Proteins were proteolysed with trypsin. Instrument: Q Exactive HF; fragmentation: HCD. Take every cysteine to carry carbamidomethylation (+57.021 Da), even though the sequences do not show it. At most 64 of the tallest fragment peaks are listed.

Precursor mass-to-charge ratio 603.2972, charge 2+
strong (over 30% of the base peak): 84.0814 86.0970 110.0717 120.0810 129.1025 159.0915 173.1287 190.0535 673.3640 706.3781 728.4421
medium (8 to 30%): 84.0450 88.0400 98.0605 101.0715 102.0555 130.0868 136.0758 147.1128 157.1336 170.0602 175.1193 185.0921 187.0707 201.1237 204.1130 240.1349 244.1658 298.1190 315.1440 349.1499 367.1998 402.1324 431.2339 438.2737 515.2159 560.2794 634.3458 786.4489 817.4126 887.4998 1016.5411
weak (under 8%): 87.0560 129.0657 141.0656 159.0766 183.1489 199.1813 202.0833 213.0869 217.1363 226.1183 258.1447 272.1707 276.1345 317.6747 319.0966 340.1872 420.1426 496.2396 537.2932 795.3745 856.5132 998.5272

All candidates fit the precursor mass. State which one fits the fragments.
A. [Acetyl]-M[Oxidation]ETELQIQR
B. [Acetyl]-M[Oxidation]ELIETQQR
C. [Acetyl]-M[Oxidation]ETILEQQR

Chosen: C ([Acetyl]-M[Oxidation]ETILEQQR). b and y ions with a match: 7 for A, 6 for B and 10 for C.

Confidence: secure, 99%
Identified fragments: imm. E-H2O = 84.0450 | imm. L/I = 86.0970 | imm. Q = 101.0715 | imm. E = 102.0555 | y1 = 175.1193 | b1 = 190.0535 | b2 = 319.0966 | b3-H2O = 402.1324 | b3 = 420.1426 | y3 = 431.2339 | b4-H2O = 515.2159 | y4 = 560.2794 | y5 = 673.3640 | y6 = 786.4489 | y7 = 887.4998 | y8-H2O = 998.5272 | y8 = 1016.5411